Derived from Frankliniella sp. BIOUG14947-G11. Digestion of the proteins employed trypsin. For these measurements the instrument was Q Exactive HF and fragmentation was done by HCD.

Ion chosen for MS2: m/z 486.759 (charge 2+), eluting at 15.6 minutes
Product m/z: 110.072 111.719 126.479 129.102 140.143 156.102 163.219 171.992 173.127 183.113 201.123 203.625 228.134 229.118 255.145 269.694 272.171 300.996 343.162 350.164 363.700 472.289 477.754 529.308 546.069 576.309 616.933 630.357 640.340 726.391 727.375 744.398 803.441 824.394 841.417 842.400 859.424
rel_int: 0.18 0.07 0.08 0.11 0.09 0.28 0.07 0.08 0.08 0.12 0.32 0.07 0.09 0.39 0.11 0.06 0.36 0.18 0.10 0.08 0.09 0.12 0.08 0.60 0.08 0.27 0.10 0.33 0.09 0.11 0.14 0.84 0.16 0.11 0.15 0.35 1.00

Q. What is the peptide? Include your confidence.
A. IDNTGK[+72.0211]PR
Reliability: 0.90

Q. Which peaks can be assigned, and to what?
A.
mz,ion
201.12,a2
229.12,b2
255.15,y2-NH3
272.17,y2
343.16,b3
363.70,y6-H2O++
472.29,y3
477.75,prec-H2O++
529.31,y4
630.36,y5
726.39,y6-H2O
727.38,y6-NH3
744.40,y6
841.42,y7-H2O
842.40,y7-NH3
859.42,y7

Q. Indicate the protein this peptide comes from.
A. 40S ribosomal protein S12 (LOC113208694, A0A6J1SSW2, Frankliniella occidentalis), residues 102 to 109; the same sequence is also encoded elsewhere (other genes: 1).

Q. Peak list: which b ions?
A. b2 and b3.

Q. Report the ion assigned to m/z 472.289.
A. m/z 472.289: y3, the last 3 residues (KPR), charge 1+.